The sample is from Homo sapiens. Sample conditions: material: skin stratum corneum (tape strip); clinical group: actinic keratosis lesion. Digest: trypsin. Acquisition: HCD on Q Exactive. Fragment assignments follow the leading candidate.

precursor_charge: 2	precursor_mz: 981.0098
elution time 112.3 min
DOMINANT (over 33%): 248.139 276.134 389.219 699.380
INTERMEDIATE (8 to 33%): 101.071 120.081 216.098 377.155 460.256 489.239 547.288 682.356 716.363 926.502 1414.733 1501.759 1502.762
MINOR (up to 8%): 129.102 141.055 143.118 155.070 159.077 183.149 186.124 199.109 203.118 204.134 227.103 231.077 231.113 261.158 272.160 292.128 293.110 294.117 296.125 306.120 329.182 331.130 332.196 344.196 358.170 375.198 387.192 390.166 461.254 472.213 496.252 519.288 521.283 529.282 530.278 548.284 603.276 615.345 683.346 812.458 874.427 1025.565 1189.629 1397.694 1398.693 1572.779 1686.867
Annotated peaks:
m/z 101.07: a1
m/z 120.08: immonium F
m/z 129.10: y1-H2O
m/z 159.08: internal AS
m/z 186.12: y2-H2O
m/z 199.11: internal PE-CO
m/z 204.13: y2
m/z 227.10: internal PE
m/z 248.14: a2
m/z 261.16: internal FL
m/z 272.16: internal LAS
m/z 276.13: b2
m/z 293.11: internal EY
m/z 332.20: internal FLA
m/z 358.17: y4-NH3
m/z 375.20: y4
m/z 389.22: b3
m/z 390.17: internal PEY
m/z 460.26: b4
m/z 472.21: y5-NH3
m/z 489.24: y5
m/z 496.25: internal PINGN
m/z 519.29: a5
m/z 529.28: b5-H2O
m/z 547.29: b5
m/z 603.28: internal PEYVN
m/z 682.36: y7-NH3
m/z 699.38: y7
m/z 716.36: internal PEYVNL
m/z 812.46: y8
m/z 926.50: y9
m/z 1025.57: y10
m/z 1397.69: y13-NH3
m/z 1414.73: y13
m/z 1501.76: y14
m/z 1502.76: y14 isotope
m/z 1572.78: y15
Peptide matches:
- (+57.02)-AFLASPEYVNLPINGNGK, likely, 75%
- anything else, unlikely, 25%